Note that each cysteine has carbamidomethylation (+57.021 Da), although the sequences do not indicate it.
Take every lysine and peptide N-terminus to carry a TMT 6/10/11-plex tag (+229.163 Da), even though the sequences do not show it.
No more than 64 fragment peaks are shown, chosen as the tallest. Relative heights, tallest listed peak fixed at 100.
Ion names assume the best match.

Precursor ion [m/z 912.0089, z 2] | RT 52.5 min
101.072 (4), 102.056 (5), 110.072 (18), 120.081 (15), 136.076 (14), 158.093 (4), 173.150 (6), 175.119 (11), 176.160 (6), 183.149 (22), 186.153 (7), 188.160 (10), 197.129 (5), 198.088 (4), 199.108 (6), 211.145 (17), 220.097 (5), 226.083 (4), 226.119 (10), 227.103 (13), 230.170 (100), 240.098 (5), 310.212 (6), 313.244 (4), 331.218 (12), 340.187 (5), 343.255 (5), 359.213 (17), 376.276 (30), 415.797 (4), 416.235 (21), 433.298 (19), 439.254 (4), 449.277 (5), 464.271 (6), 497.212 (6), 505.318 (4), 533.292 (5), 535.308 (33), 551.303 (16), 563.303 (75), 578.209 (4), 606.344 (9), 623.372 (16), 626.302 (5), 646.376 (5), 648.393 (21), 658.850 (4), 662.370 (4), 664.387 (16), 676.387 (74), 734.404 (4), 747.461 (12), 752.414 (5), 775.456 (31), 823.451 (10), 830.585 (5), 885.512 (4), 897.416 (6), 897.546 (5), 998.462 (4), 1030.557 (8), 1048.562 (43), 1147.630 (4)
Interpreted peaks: y1+ +K = 376.28, y2+ +G = 433.30, y3+ +W(+3.99) = 623.37, y4+ +E = 752.41, y5+ +A = 823.45, y7+ +PQ = 1048.56, y8+ +V = 1147.63, b1+ +E = 359.21, b2+ +G = 416.24, b3+ +F = 563.30, b4+ +L = 676.39, b5+ +V = 775.46, y3-NH3+ = 606.34, y4-H2O+ = 734.40, y7-H2O+ = 1030.56, a1+ = 331.22, a3+ = 535.31, a4+ = 648.39, a5+ = 747.46, internal-VP = 197.13, internal-PQ = 226.12, internal-LVP = 310.21, Imm-Q = 101.07, Imm-E = 102.06, Imm-F = 120.08, tag ion = 230.17
Top candidate: EGFLVPQAEW(+3.99)GK
How sure: 0.90
Modifications: oxidation to kynurenine on W10
Chemical formula: C79[13C]8H133N17[15N]2O23
Matched intensity: 68%
Cleavages seen: 10 of 11
Protein match: Cytosolic endo-beta-N-acetylglucosaminidase (Engase, Q8BX80)
Species: Mus musculus
Observed mass: 1822.003 Da
Order not fixed by the main ion series: P6-Q7

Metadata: Sample species: Mus musculus. Sample details: strain: C57BL/6 background; material: tibialis anterior muscle; health: mixed: healthy and Duchenne muscular dystrophy models; time: 16 weeks of age; multiplexed genotypes: wild type, mdx, mdx52 (3 mice each); fraction: IEF fraction 48. Digestion protease: trypsin. These are HCD spectra acquired on Q Exactive.